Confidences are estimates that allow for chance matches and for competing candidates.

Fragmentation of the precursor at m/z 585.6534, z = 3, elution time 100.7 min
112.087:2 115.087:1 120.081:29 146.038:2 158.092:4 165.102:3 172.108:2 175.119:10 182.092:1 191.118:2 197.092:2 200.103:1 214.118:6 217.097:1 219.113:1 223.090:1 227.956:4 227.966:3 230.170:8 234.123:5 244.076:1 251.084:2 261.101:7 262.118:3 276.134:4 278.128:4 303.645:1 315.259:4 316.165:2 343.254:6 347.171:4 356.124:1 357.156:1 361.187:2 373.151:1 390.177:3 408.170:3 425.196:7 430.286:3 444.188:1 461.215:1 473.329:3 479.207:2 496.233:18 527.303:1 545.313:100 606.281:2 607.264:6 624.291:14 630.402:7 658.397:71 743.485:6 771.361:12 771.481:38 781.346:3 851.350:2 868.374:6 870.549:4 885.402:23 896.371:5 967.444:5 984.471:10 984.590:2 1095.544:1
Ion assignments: {"y1+": 175.119, "y2+": 278.128, "y3+": 425.196, "y4+": 496.233, "y5+": 624.291, "y6+": 771.361, "y7+": 885.402, "y8+": 984.471, "b1+": 343.254, "b2+": 430.286, "b3+": 545.313, "b4+": 658.397, "b5+": 771.481, "b6+": 870.549, "b7+": 984.590, "y1-NH3+": 158.092, "y2-NH3+": 261.101, "y3-NH3+": 408.170, "y4-NH3+": 479.207, "y5-NH3+": 607.264, "y7-NH3+": 868.374, "y8-NH3+": 967.444, "b3-H2O+": 527.303, "a1+": 315.259, "a4+": 630.402, "a5+": 743.485, "QA-CO internal": 172.108, "AF-CO internal": 191.118, "QA internal": 200.103, "VN internal": 214.118, "AF internal": 219.113, "FC-CO internal": 223.090, "NF-CO internal": 234.123, "FC internal": 251.084, "NF internal": 262.118, "FQ internal": 276.134, "FQA internal": 347.171, "VNF internal": 361.187, "NFQ internal": 390.177, "NFQA internal": 461.215, "R-NH3 immonium": 112.087, "F immonium": 120.081, "tag ion": 230.170}
Proposed sequence: [+229.1629]-ISDLIVNFQAFCR (near certain, 99%)
Chemical formula: C77[13C]4H128N19[15N]O21S; Error: -0.3 ppm; Precursor neutral mass: 1753.938 Da; Order not fixed by the main ion series: none

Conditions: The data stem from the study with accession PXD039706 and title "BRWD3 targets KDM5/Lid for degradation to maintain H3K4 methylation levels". The biological material was derived from Drosophila melanogaster. Peptides were produced with trypsin as the protease. The mass spectrometer used was Orbitrap Fusion, with HCD as the fragmentation method.